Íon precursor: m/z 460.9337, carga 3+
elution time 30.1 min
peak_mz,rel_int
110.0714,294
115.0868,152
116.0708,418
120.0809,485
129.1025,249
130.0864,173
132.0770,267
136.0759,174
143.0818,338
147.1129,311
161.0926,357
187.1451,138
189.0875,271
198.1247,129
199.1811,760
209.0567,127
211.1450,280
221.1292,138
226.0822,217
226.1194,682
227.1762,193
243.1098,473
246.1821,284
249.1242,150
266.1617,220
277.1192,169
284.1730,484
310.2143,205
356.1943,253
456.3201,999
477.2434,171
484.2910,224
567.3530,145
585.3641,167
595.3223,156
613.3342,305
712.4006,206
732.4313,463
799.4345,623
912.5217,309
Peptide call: LINQLSVESLHK, confident
Error: +1.5 ppm
Share of listed intensity explained: 39%
Bond coverage: 8 of 11
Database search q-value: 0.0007
Residues whose order the peaks leave open: N3-Q4, S9-L10
Ion assignments: 110.0714: imm. H, 129.1025: y1-18, 130.0864: y1-17, 147.1129: y1, 199.1811: a2, 227.1762: b2, 266.1617: y2-18, 284.1730: y2, 356.1943: internal INQ, 484.2910: y4, 595.3223: y5-18, 613.3342: y5, 712.4006: y6, 799.4345: y7, 912.5217: y8

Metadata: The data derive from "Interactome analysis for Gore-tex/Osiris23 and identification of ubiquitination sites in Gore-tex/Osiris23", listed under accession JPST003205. The sample was obtained from Drosophila melanogaster. The study asks how the ER protein Gore-tex/Osiris23 (Gox) drives nanopore formation in Drosophila olfactory hair cuticle through ER-phagy and endocytosis. Affinity purification mass spectrometry of tagged Gox expressed in S2 cells was used to find interacting proteins, and a PTM analysis mapped Gox ubiquitination sites. Experimental condition: strain: Schneider 2 (S2) cells; material: cultured cells; medium: Sf-900II serum-free medium. Protein digestion was performed with trypsin.